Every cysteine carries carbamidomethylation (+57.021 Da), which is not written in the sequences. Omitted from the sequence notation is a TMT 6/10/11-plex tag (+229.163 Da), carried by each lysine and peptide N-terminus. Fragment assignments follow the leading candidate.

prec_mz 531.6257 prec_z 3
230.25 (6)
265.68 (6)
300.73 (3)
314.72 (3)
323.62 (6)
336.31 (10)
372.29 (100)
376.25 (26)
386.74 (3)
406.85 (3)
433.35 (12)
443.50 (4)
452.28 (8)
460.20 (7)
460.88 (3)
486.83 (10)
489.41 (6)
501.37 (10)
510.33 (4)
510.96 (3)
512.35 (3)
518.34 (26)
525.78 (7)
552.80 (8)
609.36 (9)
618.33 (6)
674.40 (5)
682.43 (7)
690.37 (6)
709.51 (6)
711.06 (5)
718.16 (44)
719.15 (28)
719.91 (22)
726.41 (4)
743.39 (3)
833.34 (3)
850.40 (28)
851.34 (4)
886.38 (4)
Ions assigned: 376.25 [y(1) +K]; 489.41 [y(2) +L]; 674.40 [y(4) +GQ]; 386.74 [b(5)^2+]; 460.20 [b(6)^2+ +M(ox)]; 552.80 [b(8)^2+ +GQ]; 609.36 [b(4) or b(9)^2+]
Potential peptides:
1. HGGQYM(ox)GQLK [0.90]
Chemical formula: C64[13C]8H115N17[15N]2O19S | Precursor error: +0.4 ppm | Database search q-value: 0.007 | Protein match: DNA topoisomerase 2-binding protein 1 (TOPBP1, Q92547) | Species: Homo sapiens

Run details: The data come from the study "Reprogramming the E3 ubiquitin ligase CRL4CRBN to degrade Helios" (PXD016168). The sample material stems from Homo sapiens. Sample conditions: run type: fraction series; strain: Jurkat; material: cells; health: T-cell acute lymphoblastic leukemia cell line; time: 4 hours; tmt channels: vehicle (DMSO) x3, ALV1 1 µM, ALV2 1 µM; fraction: 2. The enzyme used for digestion was trypsin. The measurements used Orbitrap Fusion Lumos as the mass spectrometer and CID for fragmentation. Expect fragment mass errors of up to 0.5 m/z.